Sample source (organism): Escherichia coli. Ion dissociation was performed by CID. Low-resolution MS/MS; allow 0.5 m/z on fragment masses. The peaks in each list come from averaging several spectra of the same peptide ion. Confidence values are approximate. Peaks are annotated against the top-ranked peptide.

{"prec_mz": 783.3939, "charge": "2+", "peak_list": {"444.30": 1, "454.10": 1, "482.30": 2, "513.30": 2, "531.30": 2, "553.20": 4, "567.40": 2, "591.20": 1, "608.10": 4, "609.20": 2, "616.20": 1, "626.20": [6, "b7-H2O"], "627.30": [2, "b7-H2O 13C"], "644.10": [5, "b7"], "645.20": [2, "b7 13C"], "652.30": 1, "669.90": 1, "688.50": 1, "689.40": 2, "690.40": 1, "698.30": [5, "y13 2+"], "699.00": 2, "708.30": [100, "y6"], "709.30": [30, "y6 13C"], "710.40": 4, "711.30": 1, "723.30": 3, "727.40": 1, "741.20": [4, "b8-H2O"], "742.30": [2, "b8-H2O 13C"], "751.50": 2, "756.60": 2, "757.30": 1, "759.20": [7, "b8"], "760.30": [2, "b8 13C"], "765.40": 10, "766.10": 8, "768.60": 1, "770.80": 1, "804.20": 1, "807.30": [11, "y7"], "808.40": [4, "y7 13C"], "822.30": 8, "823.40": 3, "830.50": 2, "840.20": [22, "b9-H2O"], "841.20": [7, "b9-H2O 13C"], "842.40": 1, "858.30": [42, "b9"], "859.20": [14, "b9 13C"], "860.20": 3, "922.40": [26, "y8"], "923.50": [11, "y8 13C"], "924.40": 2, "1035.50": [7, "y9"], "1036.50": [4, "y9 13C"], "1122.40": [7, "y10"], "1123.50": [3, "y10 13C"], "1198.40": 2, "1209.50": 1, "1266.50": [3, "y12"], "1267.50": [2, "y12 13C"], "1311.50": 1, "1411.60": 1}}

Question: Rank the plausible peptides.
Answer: GIEGSSLDVPENIVH
Confidence in the match: 0.99